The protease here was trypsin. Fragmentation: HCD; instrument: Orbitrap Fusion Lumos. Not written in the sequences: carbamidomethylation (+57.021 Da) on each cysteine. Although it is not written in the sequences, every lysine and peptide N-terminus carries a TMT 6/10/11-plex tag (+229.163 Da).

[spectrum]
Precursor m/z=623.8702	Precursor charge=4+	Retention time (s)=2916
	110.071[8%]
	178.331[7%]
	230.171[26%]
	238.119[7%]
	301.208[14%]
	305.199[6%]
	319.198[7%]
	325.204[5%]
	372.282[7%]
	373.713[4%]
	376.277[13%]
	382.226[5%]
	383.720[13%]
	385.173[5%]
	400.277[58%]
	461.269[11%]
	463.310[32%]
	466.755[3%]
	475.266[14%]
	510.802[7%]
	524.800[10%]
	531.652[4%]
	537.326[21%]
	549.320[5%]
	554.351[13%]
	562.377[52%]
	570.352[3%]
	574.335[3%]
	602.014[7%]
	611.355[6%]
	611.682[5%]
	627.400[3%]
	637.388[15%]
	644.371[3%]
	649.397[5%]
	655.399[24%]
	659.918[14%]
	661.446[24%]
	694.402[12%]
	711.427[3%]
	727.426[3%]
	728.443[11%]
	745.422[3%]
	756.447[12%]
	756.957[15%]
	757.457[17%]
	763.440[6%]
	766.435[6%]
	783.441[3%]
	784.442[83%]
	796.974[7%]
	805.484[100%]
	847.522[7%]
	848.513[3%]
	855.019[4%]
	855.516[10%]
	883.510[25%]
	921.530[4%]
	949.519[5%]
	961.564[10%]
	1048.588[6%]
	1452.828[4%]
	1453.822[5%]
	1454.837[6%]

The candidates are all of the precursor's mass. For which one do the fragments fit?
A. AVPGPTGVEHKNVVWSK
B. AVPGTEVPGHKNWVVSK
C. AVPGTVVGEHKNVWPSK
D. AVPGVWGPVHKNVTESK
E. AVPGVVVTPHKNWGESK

The answer is B. Compare the matched b and y ions: 12 for A, 21 for B, 7 for C, 5 for D and 5 for E.

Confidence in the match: 99%
Explained peaks:
  110.071 Imm-H
  230.171 intact tag
  301.208 b1
  372.282 a2
  376.277 y1
  385.173 internal PGTE
  400.277 b2
  463.310 y2
  537.326 y10³⁺
  549.320 b12³⁺
  554.351 b4
  562.377 y3
  570.352 y11³⁺
  627.400 a5
  637.388 b5-H2O
  644.371 b14³⁺
  649.397 internal PGHK
  655.399 b5
  659.918 y7²⁺
  661.446 y4
  728.443 y8²⁺
  756.447 a6
  756.957 y9²⁺
  757.457 b11-H2O²⁺
  763.440 internal PGHKN
  766.435 b6-H2O
  784.442 b6
  796.974 y10-NH3²⁺
  805.484 y10²⁺
  847.522 y5
  855.019 y11²⁺
  855.516 a7
  883.510 b7
  949.519 internal PGHKNW
  961.564 y6